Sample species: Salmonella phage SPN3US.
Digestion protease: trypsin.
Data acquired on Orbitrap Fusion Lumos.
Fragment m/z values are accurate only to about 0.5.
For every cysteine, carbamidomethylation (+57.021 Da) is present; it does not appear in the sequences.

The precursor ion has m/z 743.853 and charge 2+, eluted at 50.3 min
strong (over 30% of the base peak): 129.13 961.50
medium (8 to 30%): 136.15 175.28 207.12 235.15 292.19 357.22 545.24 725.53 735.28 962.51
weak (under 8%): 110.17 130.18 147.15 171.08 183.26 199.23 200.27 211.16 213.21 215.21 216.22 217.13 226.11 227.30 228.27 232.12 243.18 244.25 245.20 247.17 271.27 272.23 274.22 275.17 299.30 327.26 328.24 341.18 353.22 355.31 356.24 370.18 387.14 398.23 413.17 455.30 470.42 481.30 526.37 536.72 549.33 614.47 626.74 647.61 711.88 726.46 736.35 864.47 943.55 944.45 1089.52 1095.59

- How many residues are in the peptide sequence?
  The peptide has 12 residues.

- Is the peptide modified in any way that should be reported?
  None to report.

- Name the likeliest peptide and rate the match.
  AYYKPEGELCTR
How sure: confident, 99%

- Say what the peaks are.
  961.50 y8
136.15 Imm-Y
235.15 b2
962.51 y8 isotope
207.12 a2
545.24 y9++
175.28 y1
481.30 y8++
1089.52 y9
864.47 y7
398.23 b3
549.33 y4
943.55 y8-H2O
526.37 b4
370.18 a3